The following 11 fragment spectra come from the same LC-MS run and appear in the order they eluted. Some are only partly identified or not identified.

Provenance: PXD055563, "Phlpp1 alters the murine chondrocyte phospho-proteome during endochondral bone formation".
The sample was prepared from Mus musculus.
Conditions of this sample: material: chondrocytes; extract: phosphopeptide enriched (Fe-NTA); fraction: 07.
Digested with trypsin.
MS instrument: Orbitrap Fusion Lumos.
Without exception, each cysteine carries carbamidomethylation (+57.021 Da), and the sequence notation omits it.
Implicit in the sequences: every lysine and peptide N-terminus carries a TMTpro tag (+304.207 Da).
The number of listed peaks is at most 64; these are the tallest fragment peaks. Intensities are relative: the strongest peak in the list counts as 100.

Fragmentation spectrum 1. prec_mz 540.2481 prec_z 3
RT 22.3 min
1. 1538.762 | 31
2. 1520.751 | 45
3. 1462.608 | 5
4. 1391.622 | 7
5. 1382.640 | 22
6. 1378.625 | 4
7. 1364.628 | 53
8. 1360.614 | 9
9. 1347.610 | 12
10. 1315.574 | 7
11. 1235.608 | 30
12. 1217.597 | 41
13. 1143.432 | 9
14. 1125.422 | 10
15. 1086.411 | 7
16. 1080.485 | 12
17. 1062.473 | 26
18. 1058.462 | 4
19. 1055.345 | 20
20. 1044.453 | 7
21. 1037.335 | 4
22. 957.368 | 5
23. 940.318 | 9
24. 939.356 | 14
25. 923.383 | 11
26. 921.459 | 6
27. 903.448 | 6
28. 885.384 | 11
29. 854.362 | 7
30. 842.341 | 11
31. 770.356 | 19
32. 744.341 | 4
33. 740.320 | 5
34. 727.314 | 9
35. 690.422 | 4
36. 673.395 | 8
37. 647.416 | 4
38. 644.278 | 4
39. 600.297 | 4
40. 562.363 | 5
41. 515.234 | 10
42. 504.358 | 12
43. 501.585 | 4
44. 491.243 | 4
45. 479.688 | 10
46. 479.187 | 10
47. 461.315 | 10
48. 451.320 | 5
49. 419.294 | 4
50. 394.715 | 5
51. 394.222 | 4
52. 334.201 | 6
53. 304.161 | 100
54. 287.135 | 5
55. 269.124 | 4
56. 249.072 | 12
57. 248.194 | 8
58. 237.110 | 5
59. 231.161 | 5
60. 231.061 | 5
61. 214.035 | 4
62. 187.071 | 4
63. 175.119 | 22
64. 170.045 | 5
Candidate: HRS[Phospho]NSFSDER
Estimated probability: 98%
Peak identities:
175.119  y1
287.135  y2-NH3
304.161  y2
334.201  b3-H3PO4++
740.320  y6
854.362  y7
923.383  y8-H3PO4
1217.597  b8-H3PO4
1315.574  b8

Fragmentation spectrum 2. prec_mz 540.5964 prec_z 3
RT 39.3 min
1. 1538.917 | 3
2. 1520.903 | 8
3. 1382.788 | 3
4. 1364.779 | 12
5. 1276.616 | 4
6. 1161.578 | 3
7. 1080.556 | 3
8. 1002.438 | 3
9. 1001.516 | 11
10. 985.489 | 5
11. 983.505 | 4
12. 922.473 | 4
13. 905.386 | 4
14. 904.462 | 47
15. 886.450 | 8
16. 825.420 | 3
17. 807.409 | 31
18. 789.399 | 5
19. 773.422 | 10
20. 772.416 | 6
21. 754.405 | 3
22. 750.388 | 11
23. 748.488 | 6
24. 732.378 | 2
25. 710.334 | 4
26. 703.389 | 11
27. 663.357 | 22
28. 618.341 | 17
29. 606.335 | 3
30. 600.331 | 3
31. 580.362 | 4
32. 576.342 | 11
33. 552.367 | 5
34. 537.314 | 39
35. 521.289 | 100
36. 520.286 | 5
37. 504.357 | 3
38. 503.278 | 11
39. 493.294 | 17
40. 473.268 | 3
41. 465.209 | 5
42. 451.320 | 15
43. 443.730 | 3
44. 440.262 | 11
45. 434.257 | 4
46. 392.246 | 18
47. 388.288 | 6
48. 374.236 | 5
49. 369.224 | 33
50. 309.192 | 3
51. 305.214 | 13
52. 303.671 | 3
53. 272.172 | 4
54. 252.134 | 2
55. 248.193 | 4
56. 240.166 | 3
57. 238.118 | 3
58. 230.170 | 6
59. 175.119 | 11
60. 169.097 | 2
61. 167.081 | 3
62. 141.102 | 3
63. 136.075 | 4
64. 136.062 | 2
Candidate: SEPPGSGS[Phospho]PAPPR
Estimated probability: 99%
Peak identities:
141.102  int(PA-CO)
169.097  int(PA)
175.119  y1
252.134  int(PPG)
272.172  y2
303.671  y6-H3PO4++
305.214  intact tag
369.224  y3
392.246  b1
440.262  y4
493.294  a2
503.278  b2-H2O
520.286  y5-NH3
521.289  b2
537.314  y5
600.331  b3-H2O
606.335  y6-H3PO4
618.341  b3
663.357  y7-H3PO4
750.388  y8-H3PO4
754.405  b5-H2O
772.416  b5
807.409  y9-H3PO4
904.462  y10-H3PO4
905.386  y9
985.489  b8-H3PO4
1001.516  y11-H3PO4
1002.438  y10

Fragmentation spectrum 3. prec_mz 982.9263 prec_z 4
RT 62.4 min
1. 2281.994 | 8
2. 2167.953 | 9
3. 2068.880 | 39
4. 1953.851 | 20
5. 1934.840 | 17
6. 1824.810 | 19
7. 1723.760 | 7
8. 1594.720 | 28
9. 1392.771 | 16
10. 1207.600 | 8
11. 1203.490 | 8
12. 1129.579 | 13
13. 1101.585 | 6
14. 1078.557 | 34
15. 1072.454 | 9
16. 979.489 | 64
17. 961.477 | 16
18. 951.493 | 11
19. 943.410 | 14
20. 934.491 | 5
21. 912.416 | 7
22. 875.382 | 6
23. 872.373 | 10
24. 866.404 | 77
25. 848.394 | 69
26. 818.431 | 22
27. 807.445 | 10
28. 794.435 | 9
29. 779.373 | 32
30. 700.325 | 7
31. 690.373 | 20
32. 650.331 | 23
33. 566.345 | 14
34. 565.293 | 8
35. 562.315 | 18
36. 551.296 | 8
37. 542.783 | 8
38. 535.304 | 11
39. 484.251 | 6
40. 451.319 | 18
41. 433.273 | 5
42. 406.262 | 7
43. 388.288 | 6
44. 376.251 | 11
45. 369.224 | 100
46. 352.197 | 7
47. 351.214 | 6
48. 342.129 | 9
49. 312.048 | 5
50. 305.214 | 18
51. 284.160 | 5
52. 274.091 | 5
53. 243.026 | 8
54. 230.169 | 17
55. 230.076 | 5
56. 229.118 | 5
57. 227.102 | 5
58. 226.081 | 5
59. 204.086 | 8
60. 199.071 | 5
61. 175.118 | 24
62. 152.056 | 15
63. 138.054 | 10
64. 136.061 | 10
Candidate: TEDESLVENNDNVDETEGS[Phospho]EEEDRENDK
Estimated probability: 45%
Also possible: TEDESLVENNDNVDET[Phospho]EGSEEEDRENDK - 40%
Localization is not certain.
Peak identities for the leading candidate:
305.214  intact tag
406.262  b1
451.319  y1
535.304  b2
566.345  y2
650.331  b3
779.373  b4
848.394  b5-H2O
866.404  b5
912.416  y13-H3PO4++
951.493  a6
961.477  b6-H2O
979.489  b6
1078.557  b7
1207.600  b8

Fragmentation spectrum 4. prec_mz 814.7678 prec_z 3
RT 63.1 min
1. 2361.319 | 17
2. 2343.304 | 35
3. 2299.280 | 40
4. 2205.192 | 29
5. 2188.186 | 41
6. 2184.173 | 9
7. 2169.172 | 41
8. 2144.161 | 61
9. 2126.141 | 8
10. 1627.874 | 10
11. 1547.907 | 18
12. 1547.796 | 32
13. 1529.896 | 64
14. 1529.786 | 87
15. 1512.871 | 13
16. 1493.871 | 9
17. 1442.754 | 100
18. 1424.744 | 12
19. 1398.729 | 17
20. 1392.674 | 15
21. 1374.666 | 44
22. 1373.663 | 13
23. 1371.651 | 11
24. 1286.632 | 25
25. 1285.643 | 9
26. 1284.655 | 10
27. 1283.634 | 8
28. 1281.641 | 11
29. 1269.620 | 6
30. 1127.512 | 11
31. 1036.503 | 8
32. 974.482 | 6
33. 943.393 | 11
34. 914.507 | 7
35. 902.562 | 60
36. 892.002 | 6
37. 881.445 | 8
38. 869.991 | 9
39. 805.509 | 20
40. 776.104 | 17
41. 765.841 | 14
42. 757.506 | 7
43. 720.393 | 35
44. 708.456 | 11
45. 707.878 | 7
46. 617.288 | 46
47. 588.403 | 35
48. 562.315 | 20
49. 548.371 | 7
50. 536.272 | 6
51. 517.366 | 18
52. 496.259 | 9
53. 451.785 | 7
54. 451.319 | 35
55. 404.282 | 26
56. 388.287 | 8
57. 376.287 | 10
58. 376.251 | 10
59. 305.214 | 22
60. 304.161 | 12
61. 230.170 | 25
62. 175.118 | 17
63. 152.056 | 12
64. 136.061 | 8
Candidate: AADSGERPLATS[Phospho]PPGTVK
Estimated probability: 75%
Also possible: AADSGERPLAT[Phospho]SPPGTVK - 15%
Localization is not certain.
Peak identities for the leading candidate:
305.214  intact tag
376.251  b1
451.319  y1
451.785  y6++
496.259  b7++
536.272  b8-NH3++
562.315  b3
708.456  y4
805.509  y5
892.002  y15-H3PO4++
902.562  y6
974.482  b7-NH3
1442.754  b12-H3PO4

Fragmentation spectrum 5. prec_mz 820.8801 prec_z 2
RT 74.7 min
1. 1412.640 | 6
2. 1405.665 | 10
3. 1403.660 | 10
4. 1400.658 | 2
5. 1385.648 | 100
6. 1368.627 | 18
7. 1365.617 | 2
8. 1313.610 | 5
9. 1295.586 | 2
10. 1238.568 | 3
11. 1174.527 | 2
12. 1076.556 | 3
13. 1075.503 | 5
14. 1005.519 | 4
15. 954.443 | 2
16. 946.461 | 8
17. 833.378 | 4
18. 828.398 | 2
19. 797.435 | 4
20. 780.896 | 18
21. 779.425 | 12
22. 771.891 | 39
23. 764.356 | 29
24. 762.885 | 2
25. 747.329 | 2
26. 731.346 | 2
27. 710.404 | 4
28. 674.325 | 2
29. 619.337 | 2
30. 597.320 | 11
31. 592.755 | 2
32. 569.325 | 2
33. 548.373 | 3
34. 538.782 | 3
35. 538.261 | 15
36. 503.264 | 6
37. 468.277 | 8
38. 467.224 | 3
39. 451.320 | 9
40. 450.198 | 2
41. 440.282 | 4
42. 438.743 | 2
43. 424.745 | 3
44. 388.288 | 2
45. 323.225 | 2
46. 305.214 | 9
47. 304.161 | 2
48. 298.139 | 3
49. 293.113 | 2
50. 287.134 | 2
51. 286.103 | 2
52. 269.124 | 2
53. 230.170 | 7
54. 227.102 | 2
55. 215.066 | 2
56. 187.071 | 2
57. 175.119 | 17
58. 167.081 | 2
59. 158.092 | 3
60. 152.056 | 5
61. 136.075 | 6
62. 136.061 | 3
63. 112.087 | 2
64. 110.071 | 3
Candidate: YEIS[Phospho]PEAYER
Estimated probability: 99%
Peak identities:
112.087  imm. R-NH3
136.075  imm. Y
158.092  y1-NH3
175.119  y1
227.102  int(PE)
287.134  y2-NH3
293.113  int(YE)
298.139  int(PEA)
304.161  y2
305.214  intact tag
440.282  a1
450.198  y3-NH3
467.224  y3
468.277  b1
538.261  y4
569.325  a2
597.320  b2
710.404  b3
747.329  y6-NH3
764.356  y6
771.891  p-H3PO4++
779.425  b4-H3PO4
833.378  y7-H3PO4
946.461  y8-H3PO4
1005.519  b6-H3PO4
1075.503  y9-H3PO4
1076.556  b7-H3PO4
1174.527  b7

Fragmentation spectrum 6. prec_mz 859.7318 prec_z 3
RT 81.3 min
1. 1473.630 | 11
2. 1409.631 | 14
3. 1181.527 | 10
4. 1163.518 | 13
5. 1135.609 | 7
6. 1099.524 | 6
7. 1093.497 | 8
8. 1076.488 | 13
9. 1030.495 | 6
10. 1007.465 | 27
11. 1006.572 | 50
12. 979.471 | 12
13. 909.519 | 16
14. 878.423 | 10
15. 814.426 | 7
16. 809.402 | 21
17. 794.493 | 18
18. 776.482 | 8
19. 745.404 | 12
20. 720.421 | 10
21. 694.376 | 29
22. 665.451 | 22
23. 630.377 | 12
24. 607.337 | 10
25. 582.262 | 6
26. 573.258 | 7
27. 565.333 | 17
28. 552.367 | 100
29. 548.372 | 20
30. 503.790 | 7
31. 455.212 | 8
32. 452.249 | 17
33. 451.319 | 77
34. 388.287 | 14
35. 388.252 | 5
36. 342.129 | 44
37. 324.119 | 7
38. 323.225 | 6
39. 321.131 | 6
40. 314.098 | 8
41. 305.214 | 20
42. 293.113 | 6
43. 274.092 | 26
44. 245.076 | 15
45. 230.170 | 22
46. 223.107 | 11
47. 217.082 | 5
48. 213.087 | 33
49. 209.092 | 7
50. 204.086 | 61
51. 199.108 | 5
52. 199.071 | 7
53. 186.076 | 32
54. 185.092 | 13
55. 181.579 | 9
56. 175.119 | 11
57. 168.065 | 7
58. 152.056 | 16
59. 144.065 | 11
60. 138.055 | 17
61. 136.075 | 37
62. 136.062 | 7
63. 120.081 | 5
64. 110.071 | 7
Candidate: M[Oxidation]LEDS[Phospho]ESSYEPDELTK
Estimated probability: 75%
Also possible: M[Oxidation]LEDSES[Phospho]SYEPDELTK - 15%; M[Oxidation]LEDSESS[Phospho]YEPDELTK - 10%
Localization is not certain.
Peak identities for the leading candidate:
136.075  imm. Y
185.092  int(PD-CO)
199.071  int(ES-H2O)
213.087  int(PD)
217.082  int(ES)
245.076  int(ED)
293.113  int(YE)
305.214  intact tag
324.119  int(EPD-H2O)
342.129  int(EPD)
451.319  y1
452.249  b1
455.212  int(PDEL)
503.790  y6++
552.367  y2
565.333  b2
630.377  b3-CH4SO
665.451  y3
694.376  b3
745.404  b4-CH4SO
776.482  y4-H2O
794.493  y4
809.402  b4
878.423  b5-H3PO4
909.519  y5
1006.572  y6
1007.465  b6-H3PO4
1135.609  y7
1181.527  b8-H3PO4
1473.630  b10-H3PO4

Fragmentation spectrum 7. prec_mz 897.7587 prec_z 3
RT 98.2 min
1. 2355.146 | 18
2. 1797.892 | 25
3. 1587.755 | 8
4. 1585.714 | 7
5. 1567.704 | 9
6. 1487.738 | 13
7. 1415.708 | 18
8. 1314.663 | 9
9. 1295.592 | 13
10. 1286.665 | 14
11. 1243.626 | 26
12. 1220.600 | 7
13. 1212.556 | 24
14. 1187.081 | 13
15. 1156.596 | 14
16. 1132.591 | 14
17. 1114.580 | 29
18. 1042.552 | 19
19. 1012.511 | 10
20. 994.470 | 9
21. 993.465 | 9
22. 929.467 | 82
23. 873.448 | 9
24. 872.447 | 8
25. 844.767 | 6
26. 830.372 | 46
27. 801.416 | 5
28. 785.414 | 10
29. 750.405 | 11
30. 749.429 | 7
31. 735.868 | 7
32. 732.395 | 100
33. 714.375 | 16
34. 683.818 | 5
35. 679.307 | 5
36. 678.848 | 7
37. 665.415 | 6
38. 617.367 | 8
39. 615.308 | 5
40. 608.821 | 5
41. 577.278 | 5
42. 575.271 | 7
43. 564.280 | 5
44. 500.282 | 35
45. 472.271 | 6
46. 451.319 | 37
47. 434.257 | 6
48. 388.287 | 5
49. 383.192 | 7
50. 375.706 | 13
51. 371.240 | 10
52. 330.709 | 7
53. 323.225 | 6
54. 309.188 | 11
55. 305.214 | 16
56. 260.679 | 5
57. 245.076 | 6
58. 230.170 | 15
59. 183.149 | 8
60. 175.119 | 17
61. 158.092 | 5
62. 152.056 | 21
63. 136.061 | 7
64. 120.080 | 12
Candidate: RSS[Phospho]DPLGDTASNLGSAVDELM[Oxidation]R
Estimated probability: 50%
Also possible: RS[Phospho]SDPLGDTASNLGSAVDELM[Oxidation]R - 50%
Localization is not certain.
Peak identities for the leading candidate:
158.092  y1-NH3
175.119  y1
305.214  intact tag
309.188  b3-H3PO4++
371.240  y3-CH4SO
383.192  int(DPLG)
500.282  b7-H3PO4++
564.280  y4
615.308  y5-CH4SO
617.367  b3-H3PO4
679.307  y5
683.818  b10-H2O++
714.375  y6-CH4SO
732.395  b4-H3PO4
785.414  y7-CH4SO
830.372  b4
872.447  y8-CH4SO
873.448  y8-CH4SO isotope
929.467  y9-CH4SO
993.465  y9
994.470  y9 isotope
1042.552  y10-CH4SO
1114.580  b8-H3PO4
1156.596  y11-CH4SO
1212.556  b8
1220.600  y11
1243.626  y12-CH4SO
1286.665  b10-H3PO4
1295.592  b9-H2O
1314.663  y13-CH4SO
1415.708  y14-CH4SO
1487.738  b12-H3PO4
1567.704  b12-H2O
1585.714  b12
1587.755  y16-CH4SO
1797.892  y18-CH4SO

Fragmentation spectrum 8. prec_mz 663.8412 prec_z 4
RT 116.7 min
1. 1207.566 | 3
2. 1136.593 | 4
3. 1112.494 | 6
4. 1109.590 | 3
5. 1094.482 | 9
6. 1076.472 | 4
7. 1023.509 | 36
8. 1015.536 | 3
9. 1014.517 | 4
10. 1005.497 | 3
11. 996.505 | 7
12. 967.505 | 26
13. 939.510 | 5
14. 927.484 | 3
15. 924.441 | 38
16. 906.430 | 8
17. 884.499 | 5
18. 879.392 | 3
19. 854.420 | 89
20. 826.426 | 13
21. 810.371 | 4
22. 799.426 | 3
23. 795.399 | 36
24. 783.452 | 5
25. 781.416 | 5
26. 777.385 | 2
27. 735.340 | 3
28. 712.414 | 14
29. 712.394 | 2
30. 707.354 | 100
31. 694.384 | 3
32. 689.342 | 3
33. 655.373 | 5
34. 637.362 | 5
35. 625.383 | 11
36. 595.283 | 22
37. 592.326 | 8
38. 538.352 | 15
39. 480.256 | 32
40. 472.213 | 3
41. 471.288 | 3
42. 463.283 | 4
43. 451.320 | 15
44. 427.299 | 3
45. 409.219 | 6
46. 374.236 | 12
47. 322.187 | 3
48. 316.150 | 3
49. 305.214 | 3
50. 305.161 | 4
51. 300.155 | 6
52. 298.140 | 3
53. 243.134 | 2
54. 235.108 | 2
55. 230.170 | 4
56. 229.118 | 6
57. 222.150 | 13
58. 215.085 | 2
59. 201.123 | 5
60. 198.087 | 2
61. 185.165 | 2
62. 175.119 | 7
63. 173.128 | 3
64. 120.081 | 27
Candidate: S[Phospho]PPSGSQSLLEGIMTASSSK
Estimated probability: 99%
Peak identities:
305.214  intact tag
451.320  y1
471.288  b2-H3PO4
472.213  b1
538.352  y2
625.383  y3
655.373  b4-H3PO4
712.394  b5-H3PO4
712.414  y4
735.340  b4-H2O
783.452  y5
799.426  b6-H3PO4
810.371  b5
879.392  b6-H2O
884.499  y6
927.484  b7-H3PO4
1014.517  b8-H3PO4
1015.536  y7
1094.482  b8-H2O
1112.494  b8
1207.566  b9-H2O

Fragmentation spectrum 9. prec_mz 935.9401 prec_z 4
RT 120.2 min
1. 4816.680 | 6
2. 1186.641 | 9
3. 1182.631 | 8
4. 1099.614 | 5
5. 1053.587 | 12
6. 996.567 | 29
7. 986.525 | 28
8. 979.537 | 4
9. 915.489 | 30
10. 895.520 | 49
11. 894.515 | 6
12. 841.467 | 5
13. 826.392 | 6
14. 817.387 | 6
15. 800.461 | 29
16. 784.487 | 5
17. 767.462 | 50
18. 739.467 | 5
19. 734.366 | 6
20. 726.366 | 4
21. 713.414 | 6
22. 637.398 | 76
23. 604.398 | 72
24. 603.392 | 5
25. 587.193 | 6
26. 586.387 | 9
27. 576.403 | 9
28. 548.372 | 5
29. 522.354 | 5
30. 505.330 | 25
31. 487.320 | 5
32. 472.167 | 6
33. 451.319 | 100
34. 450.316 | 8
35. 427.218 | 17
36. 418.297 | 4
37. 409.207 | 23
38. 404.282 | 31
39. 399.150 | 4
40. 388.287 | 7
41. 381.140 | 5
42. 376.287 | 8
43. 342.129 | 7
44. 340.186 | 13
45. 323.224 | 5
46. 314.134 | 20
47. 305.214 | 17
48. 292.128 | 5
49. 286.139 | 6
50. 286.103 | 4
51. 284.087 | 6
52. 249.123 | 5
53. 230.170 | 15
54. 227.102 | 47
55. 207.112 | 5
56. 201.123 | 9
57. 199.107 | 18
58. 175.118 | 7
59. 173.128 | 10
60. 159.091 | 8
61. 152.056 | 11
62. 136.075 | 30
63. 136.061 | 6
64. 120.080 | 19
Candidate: VTVYQTGES[Phospho]DTDSFEGDPEISLADYWK
Estimated probability: 70%
Also possible: VTVYQTGESDT[Phospho]DSFEGDPEISLADYWK - 20%; VTVYQTGESDTDS[Phospho]FEGDPEISLADYWK - 5%
Localization is not certain.
Peak identities for the leading candidate:
120.080  imm. F
136.075  imm. Y
159.091  imm. W
173.128  int(TV-CO)
199.107  int(PE-CO)
201.123  int(TV)
227.102  int(PE)
292.128  int(YQ)
305.214  intact tag
340.186  int(PEI)
342.129  int(DPE)
376.287  a1
399.150  int(EGDP)
404.282  b1
427.218  int(PEIS)
451.319  y1
487.320  b2-H2O
505.330  b2
576.403  a3
586.387  b3-H2O
604.398  b3
637.398  y2
739.467  a4
767.462  b4
800.461  y3
895.520  b5
915.489  y4
979.537  b6-NH3
986.525  y5
996.567  b6
1053.587  b7
1099.614  y6
1182.631  b8
1186.641  y7

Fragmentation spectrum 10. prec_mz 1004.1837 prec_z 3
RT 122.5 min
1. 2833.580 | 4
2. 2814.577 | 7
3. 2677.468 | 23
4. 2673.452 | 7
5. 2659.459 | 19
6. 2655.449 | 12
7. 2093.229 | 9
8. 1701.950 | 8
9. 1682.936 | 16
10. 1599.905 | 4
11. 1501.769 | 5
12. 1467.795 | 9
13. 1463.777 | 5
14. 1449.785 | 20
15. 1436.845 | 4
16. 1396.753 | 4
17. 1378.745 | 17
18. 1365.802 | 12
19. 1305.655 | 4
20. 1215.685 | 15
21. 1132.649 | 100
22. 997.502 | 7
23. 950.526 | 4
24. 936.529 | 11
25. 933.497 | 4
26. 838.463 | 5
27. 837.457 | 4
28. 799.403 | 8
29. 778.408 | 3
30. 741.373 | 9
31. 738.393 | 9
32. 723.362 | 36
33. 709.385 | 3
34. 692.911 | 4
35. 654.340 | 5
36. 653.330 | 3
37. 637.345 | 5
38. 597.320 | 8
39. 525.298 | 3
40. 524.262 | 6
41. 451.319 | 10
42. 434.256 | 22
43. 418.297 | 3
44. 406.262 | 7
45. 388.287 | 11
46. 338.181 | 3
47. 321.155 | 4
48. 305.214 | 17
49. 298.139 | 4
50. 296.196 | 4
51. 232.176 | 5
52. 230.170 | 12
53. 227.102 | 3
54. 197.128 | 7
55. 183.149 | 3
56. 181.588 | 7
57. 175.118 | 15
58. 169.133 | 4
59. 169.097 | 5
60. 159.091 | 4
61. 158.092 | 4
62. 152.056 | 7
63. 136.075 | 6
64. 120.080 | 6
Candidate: EYGS[Phospho]PLKAYT[Phospho]PVVVTLWYR
Estimated probability: 99%
Peak identities:
136.075  imm. Y
158.092  y1-NH3
159.091  imm. W
169.133  int(PV-CO)
175.118  y1
197.128  int(PV)
296.196  int(PVV)
305.214  intact tag
321.155  y2-NH3
338.181  y2
406.262  a1
434.256  b1
524.262  y3
597.320  b2
637.345  y4
654.340  b3
723.362  b4-H3PO4
738.393  y5
837.457  y6
933.497  b6-H3PO4
936.529  y7
1132.649  y9
1215.685  y10-H3PO4
1365.802  b7-H3PO4
1378.745  y11-H3PO4
1436.845  b8-H3PO4
1449.785  y12-H3PO4
1463.777  b7
1599.905  b9-H3PO4

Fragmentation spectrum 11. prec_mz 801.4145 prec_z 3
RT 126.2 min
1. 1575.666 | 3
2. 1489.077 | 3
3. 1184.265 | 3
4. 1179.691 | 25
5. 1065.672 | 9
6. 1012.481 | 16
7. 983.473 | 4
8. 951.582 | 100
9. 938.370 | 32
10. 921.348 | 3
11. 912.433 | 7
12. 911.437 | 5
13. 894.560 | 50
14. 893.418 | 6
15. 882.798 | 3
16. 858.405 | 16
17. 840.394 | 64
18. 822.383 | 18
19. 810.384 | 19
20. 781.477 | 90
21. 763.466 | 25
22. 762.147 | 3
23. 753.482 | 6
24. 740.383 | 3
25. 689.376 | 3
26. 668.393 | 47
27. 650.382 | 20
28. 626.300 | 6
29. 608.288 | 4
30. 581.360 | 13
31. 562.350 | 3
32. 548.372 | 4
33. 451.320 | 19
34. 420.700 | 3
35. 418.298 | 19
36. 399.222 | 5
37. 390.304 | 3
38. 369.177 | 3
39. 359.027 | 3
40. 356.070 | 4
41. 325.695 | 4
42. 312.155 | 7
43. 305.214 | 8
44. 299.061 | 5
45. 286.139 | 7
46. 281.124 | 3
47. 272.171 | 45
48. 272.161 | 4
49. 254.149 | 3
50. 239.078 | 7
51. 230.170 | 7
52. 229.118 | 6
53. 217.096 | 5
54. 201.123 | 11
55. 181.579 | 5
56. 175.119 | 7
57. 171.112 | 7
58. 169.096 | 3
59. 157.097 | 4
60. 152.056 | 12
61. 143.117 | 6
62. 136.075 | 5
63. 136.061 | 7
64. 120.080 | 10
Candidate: LYSLLGIDLTAPSNNSS[Phospho]PR
Estimated probability: 85%
Also possible: LYSLLGIDLTAPSNNS[Phospho]SPR - 10%; LYSLLGIDLTAPS[Phospho]NNSSPR - 5%
Localization is not certain.
Peak identities for the leading candidate:
136.075  imm. Y
143.117  int(LG-CO)
169.096  int(AP)
171.112  int(LG)
175.119  y1
201.123  int(SL)
229.118  int(ID)
272.171  y2
286.139  int(GID)
305.214  intact tag
390.304  a1
399.222  int(LGID)
418.298  b1
420.700  y8-H3PO4++
581.360  b2
650.382  b3-H2O
668.393  b3
753.482  a4
763.466  b4-H2O
781.477  b4
840.394  y8-H3PO4
894.560  b5
911.437  y17++
921.348  y8-NH3
938.370  y8
951.582  b6
1012.481  y10-H3PO4
1179.691  b8